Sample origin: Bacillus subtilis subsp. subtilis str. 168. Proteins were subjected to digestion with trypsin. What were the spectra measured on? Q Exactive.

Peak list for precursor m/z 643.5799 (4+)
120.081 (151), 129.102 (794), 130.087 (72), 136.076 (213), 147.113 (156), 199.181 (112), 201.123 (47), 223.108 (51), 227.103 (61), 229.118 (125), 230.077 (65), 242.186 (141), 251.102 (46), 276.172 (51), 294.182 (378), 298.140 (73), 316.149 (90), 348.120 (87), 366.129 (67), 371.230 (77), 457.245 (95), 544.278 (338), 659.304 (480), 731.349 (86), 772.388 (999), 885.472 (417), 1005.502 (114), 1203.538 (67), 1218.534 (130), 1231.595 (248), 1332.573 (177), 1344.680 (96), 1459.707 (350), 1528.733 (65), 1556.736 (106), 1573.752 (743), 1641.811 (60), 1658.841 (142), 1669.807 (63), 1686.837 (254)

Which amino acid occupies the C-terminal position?
It is lysine (K).

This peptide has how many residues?
Residue count: 21.

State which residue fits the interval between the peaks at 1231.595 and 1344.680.
The interval measures 113.085 and matches leucine or isoleucine (L/I), residue mass 113.084.

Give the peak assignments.
147.113 = y1 +K; 294.182 = y2 +F; 457.245 = y3 +Y; 544.278 = y4 +S; 659.304 = y5 +D; 772.388 = y6 +L; 885.472 = y7 +L; 242.186 = b2 +IK; 371.230 = b3 +E; 1005.502 = b8; 1231.595 = b10 +PE; 1344.680 = b11 +L; 1459.707 = b12 +D; 1573.752 = b13 +N; 1686.837 = b14 +L; 129.102 = y1-H2O; 130.087 = y1-NH3; 276.172 = y2-H2O; 1556.736 = b13-NH3; 1669.807 = b14-NH3; 1658.841 = a14; 201.123 = internal LD-CO; 223.108 = internal SY-CO; 227.103 = internal EP; 229.118 = internal LD; 230.077 = internal DN; 251.102 = internal SY; 298.140 = internal LDS-H2O; 316.149 = internal LDS; 348.120 = internal DSY-H2O; 366.129 = internal DSY; 120.081 = imm(F); 136.076 = imm(Y)

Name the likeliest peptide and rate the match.
IKEAYDREPELDNLLLDSYFK
Confidence in the match: almost certain, 99%

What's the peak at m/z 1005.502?
The ion observed at m/z 1005.502 is b8. It represents the first 8 residues (IKEAYDRE), charge 1+.

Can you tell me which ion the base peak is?
m/z 772.388 is assigned as y6, that is, the last 6 residues (LDSYFK), charge 1+.

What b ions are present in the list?
b2, b3, b8, b10, b11, b12, b13 and b14.

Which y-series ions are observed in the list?
y1, y2, y3, y4, y5, y6 and y7.